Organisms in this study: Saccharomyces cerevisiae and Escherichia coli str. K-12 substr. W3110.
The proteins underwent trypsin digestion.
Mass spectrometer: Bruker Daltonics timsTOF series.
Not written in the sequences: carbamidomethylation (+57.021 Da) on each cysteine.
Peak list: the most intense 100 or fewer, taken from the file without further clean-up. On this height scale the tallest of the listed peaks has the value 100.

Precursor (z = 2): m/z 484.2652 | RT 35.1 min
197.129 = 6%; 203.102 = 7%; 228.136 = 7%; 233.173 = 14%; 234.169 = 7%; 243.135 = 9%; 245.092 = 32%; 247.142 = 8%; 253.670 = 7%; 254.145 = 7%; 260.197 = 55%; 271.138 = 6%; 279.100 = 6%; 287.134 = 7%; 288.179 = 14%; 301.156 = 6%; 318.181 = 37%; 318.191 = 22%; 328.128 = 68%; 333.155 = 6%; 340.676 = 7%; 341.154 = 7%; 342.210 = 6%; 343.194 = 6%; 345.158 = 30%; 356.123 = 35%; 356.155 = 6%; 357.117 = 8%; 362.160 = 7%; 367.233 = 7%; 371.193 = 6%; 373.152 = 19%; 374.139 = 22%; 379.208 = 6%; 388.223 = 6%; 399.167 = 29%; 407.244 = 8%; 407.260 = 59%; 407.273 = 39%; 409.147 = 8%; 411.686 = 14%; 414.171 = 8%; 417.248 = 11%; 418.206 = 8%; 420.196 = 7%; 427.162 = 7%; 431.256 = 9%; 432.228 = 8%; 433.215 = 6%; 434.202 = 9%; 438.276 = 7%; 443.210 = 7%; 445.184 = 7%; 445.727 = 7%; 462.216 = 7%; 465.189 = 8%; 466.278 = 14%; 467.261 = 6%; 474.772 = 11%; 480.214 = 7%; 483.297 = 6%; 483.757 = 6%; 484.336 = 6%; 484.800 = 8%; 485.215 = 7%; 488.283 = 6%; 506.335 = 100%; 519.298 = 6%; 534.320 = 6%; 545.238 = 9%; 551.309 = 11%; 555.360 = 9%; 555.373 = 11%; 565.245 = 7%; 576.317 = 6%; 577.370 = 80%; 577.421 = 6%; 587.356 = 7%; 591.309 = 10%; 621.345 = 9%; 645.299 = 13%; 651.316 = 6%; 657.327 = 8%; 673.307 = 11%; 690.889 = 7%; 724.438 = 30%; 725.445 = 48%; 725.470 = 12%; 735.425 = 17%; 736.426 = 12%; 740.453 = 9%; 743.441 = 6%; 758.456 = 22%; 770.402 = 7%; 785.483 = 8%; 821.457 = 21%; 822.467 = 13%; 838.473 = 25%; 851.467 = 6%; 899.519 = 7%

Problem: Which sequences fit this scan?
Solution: ENFAVFLK - 99%

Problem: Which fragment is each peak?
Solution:
* 253.670 = y4^2+
* 260.197 = y2
* 318.181 = internal FAV
* 333.155 = internal NFA
* 373.152 = b3-H2O
* 407.260 = y3
* 506.335 = y4
* 577.370 = y5
* 724.438 = y6
* 821.457 = y7-NH3
* 822.467 = y7-NH3 iso1
* 838.473 = y7

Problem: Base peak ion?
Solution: Ion: y4. m/z: 506.335. Corresponds to the last 4 residues (VFLK), charge 1+.

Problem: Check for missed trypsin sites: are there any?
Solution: None were missed.